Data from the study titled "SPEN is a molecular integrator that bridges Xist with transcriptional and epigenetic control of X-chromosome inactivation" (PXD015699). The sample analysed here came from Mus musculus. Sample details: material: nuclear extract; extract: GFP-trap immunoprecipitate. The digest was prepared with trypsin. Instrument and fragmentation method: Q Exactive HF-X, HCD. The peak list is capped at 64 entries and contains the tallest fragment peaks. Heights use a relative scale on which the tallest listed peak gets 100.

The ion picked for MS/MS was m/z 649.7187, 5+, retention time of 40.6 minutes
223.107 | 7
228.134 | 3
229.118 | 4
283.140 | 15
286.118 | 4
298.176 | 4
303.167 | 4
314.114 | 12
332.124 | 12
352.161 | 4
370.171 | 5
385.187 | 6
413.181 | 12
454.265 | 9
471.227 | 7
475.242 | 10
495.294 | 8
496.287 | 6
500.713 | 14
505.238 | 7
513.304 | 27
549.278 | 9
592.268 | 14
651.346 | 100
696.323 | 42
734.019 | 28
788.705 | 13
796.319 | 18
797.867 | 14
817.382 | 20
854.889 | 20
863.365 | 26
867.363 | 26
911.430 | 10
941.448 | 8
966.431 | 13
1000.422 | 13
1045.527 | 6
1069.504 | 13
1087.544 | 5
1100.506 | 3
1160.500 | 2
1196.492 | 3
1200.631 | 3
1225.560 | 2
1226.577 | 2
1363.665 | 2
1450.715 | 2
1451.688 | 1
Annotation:
y3: 475.24
y7: 863.37
y8: 1000.42
y8²⁺: 500.71
y19³⁺: 696.32
y20³⁺: 734.02
y22²⁺: 1225.56
y22³⁺: 817.38
y25³⁺: 911.43
b3: 303.17
b5: 513.30
b10: 1045.53
b5-H2O: 495.29
int PGQ: 283.14
int SPI: 298.18
int PGQS: 370.17
ID: SKSPIPGQSYLGTERPSSVSSVHSEGDYHR, fairly confident, 90%
Modifications: none
Formula: C138H214N42O49
Calculated monoisotopic mass: 3243.5545 Da
Precursor error: +0.8 ppm
Matched intensity: 39%
Protein: Nuclear receptor corepressor 1 (Ncor1, Q60974)